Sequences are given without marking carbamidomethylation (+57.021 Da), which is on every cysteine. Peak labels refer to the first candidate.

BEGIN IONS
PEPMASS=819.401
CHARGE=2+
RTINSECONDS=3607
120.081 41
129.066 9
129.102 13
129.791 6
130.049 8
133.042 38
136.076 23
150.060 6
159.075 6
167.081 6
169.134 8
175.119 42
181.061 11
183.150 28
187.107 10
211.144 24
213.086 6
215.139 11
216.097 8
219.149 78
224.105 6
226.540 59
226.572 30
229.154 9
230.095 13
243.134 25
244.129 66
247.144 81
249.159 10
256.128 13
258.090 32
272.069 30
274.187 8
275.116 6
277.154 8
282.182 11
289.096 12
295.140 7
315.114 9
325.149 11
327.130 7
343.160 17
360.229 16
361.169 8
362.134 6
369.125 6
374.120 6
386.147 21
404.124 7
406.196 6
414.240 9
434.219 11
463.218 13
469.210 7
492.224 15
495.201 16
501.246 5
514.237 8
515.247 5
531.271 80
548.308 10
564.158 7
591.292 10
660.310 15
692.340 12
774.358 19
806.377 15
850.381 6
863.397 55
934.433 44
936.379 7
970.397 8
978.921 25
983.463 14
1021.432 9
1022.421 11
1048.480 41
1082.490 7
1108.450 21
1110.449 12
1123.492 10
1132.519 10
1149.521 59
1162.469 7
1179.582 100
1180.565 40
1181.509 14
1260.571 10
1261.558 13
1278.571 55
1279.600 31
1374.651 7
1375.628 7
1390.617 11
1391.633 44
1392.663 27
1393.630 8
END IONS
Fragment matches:
- 150.060: y1
- 492.224: y4
- 591.292: y5
- 692.340: y6
- 806.377: y7
- 863.397: y8
- 934.433: y9
- 1048.480: y10
- 1149.521: y11
- 1278.571: y12
- 1391.633: y13
- 247.144: b2
- 360.229: b3
- 1132.519: y11-17
- 1260.571: y12-18
- 1261.558: y12-17
- 1374.651: y13-17
- 219.149: a2
- 120.081: Imm-F
Best hit: FVIETNAGNTVREGM
Match confidence: near certain, 99%
Lower-ranked matches: nothing close
PTMs: none | Molecular formula: C69H112N20O24S | Cleavages seen: 11 of 14 | Protein: ABC-type dipeptide transport system, periplasmic component (Ferpe_1837, H9UEE5) | Neutral mass: 1636.787 Da | Specificity: one end was not made by the enzyme

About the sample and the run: Sample organism: Fervidobacterium pennivorans DSM 9078. Experimental condition: strain: DSM 9078; genome: CP003260. Digestion enzyme: trypsin. Analysis was carried out on Orbitrap Exploris 480.